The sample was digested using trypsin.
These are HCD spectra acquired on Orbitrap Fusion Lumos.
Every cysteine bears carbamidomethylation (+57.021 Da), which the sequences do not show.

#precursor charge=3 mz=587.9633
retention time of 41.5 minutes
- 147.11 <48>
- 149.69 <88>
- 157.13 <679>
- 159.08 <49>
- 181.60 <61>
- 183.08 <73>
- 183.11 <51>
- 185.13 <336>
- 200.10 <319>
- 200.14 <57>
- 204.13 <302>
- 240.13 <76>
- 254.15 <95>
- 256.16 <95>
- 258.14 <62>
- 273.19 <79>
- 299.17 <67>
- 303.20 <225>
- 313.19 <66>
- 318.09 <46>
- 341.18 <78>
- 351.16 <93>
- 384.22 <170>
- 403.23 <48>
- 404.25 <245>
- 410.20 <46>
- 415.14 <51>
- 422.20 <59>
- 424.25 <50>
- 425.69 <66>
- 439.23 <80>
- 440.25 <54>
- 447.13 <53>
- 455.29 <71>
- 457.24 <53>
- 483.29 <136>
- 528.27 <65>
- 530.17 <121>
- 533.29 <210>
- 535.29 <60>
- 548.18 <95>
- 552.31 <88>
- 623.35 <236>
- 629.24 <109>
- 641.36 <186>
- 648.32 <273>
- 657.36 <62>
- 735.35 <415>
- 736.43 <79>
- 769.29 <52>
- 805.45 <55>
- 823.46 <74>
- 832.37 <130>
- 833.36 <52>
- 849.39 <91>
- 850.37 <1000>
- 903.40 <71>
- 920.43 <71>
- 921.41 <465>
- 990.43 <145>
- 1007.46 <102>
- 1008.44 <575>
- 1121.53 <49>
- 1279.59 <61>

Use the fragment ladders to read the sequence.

The precursor at m/z 587.9633 with charge 3+ has a neutral mass of 1760.868 Da.

y ladder, starting at 19.018 for water plus a proton, read from the C-terminus:
y1 147.11: +128.09 = K
y2 204.13: +57.02 = G
y3 303.20: +99.07 = V
y4 404.25: +101.05 = T
y5 533.29: +129.04 = E
y6 648.32: +115.03 = D
y7 735.35: +87.03 = S
y8 850.37: +115.02 = a gap consistent with D
y9 921.41: +71.04 = A
y10 1008.44: +87.03 = S
y11 1121.53: +113.09 = L/I
y13 1279.59: +158.06 = a gap that could be A + S, or G + T
From the last y ion up to MH+: 482.29 = an open gap

b ladder, read from the N-terminal end, beginning with a proton (1.007):
b2 185.13: +184.12 = a gap that could be A + L/I
b3 256.16: +71.03 = A
b4 384.22: +128.06 = Q
b5 483.29: +99.07 = V
b7 641.36: +158.07 = a gap that could be A + S, or G + T

Together the steps give (184.12 Da)AQV(158.07 Da)LSA(115.02 Da)SDETVGK, with each open stretch written as its mass. Read L as L or I.

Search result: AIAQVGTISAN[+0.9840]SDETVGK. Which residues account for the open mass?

The gap of 184.12 is AI, calculated 184.121.
The gap of 158.07 is GT, calculated 158.069.
The gap of 115.02 is N[+0.9840], calculated 115.027.
The whole peptide comes to 1760.879 Da, against 1760.868 measured.

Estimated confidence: firm
Fragment ions:
y8: 850.37
a2: 157.13
y10: 1008.44
y9: 921.41
y7: 735.35
b2: 185.13
int. AQ: 200.10
y2: 204.13
y6: 648.32
y4: 404.25
b7-H2O: 623.35
y3: 303.20
y5: 533.29
b7: 641.36
b4: 384.22
y10-H2O: 990.43
b5: 483.29
y8-H2O: 832.37
b3: 256.16
b8-H2O: 736.43
b9-H2O: 823.46
a5: 455.29
y9-H2O: 903.40
int. AQV: 299.17
int. IAQ: 313.19
y8^2: 425.69
y5-H2O^2: 258.14
y13: 1279.59
int. N[+0.9840]SDE: 447.13
y11: 1121.53
int. GT: 159.08
y1: 147.11
int. N[+0.9840]SD: 318.09